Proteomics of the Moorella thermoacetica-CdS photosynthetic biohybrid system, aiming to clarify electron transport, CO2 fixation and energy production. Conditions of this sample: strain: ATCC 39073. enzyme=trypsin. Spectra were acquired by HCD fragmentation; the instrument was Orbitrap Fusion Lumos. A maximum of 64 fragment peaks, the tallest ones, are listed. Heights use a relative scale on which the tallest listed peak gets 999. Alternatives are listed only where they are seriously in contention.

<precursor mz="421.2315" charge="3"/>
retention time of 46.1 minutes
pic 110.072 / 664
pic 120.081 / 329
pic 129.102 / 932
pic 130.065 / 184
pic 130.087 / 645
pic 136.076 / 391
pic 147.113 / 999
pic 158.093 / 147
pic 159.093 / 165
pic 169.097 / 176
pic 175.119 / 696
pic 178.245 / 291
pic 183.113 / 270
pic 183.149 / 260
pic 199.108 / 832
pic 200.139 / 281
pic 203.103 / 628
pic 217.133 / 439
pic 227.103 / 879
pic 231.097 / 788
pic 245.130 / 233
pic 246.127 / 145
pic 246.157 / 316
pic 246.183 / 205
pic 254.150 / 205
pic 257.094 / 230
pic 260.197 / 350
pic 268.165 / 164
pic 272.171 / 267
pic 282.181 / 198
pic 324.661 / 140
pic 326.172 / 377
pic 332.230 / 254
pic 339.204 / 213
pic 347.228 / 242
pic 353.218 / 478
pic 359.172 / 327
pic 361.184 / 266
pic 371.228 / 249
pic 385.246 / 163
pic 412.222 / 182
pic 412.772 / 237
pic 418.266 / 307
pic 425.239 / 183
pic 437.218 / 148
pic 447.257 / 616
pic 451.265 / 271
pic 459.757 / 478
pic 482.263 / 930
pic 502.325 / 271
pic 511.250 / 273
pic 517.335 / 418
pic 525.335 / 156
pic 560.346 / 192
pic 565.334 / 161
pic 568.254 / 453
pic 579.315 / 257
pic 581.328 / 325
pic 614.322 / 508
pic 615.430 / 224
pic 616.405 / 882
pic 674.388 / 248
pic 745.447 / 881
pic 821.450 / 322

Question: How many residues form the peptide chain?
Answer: It contains 11 residues.

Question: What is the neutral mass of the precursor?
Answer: The expression (m/z − 1.00728) × 3 evaluates to 1260.673 Da.

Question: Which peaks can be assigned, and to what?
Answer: [(147.113, "y1 +K"), (332.230, "y3 +GK"), (447.257, "y4 +N[Deamidated]"), (560.346, "y5 +I"), (674.388, "y6 +N"), (821.450, "y7 +F"), (459.757, "y8^2+ +P"), (231.097, "b2 +TE"), (129.102, "y1-H2O"), (130.087, "y1-NH3"), (326.172, "b3-H2O"), (203.103, "a2"), (359.172, "int PFN"), (120.081, "imm F")]

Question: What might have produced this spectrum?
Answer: TEIPFNIN[Deamidated]GKK
Probability correct: 0.99

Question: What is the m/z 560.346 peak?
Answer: At m/z 560.346 the ion is y5, which denotes the last 5 residues (INGKK), charge 1+.

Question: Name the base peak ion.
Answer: The peak at m/z 147.113 belongs to y1, i.e. the last residue (K), charge 1+.

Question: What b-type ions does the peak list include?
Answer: b2.